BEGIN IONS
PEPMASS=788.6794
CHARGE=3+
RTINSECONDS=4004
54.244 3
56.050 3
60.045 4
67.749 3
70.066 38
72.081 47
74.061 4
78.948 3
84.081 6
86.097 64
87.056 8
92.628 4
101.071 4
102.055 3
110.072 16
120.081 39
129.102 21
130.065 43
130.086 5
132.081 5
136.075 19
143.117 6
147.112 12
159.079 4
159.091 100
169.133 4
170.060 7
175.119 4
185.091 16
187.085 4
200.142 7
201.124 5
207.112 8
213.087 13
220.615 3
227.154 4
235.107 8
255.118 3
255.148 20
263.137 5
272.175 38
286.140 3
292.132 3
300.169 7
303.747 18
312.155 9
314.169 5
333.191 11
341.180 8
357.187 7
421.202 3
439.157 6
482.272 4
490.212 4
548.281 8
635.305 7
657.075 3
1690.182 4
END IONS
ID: DPVDGHEPNNWSSFFSGSAWK
ID confidence: 90%
Modifications: none | Calculated monoisotopic mass: 2363.0243 Da | Mass error: -3.4 ppm | Intensity explained: 53% | Bond coverage: 5 of 20 | Source protein: Alpha-glucosidase (FTRO_0010770, A0A3F3GY16) | Observed mass: 2363.016 Da | Order not shown by the fragments: D1-P2, D4-S16, G17-A19
Matched peaks: 60.045 [imm S], 70.066 [imm P], 72.081 [imm V], 74.061 [y1(2+)], 84.081 [imm K-NH3], 87.056 [imm N], 102.055 [imm E], 110.072 [imm H], 120.081 [imm F], 129.102 [y1-H2O], 130.086 [y1-NH3], 147.112 [y1], 159.091 [imm W], 185.091 [a2], 207.112 [int(SF-CO)], 213.087 [b2], 235.107 [int(SF)], 312.155 [b3], 333.191 [y2], 439.157 [int(DGHE)], 548.281 [y5]

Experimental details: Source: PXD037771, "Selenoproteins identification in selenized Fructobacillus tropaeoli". The sample originates from Fructobacillus tropaeoli. The sample: strain: CRL 2034; material: cell-free extract; medium: MRSf; time: 24 h growth; extract: size-exclusion chromatography selenium peak fraction, trypsin digest. Proteins were cut into peptides with trypsin. Mass spectrometer: Q Exactive HF. Fragmentation method: HCD.